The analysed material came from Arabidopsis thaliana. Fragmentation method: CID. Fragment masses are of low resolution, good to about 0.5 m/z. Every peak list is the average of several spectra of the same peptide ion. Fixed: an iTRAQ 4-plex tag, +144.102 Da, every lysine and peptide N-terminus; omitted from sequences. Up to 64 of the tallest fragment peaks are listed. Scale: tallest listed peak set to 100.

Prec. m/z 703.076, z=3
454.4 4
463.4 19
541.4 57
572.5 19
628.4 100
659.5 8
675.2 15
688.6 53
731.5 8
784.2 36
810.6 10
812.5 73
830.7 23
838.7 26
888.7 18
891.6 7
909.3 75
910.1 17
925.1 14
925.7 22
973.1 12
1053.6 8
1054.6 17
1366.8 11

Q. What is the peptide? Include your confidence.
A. KLSDSAYEIALSHIK (almost certain)

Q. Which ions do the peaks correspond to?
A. 454.4 y7-H2O(2+), 463.4 y7(2+), 541.4 y3, 628.4 y4, 675.2 b10-H2O(2+) or b10-NH3(2+), 688.6 y11(2+), 731.5 b11-H2O(2+), 784.2 b12(2+), 812.5 y6, 909.3 b14(2+), 925.7 y7, 1053.6 b7, 1054.6 y8, 1366.8 b10

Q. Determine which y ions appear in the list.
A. y3, y4, y6, y7, y8 and y11.

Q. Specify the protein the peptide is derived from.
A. ATP-dependent zinc metalloprotease FTSH 2, chloroplastic (FTSH2, O80860), residues 624 to 638.

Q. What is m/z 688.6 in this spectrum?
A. m/z 688.6 is y11(2+): the last 11 residues (SAYEIALSHIK), charge 2+.

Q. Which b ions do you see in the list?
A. b7, b10, b12 and b14.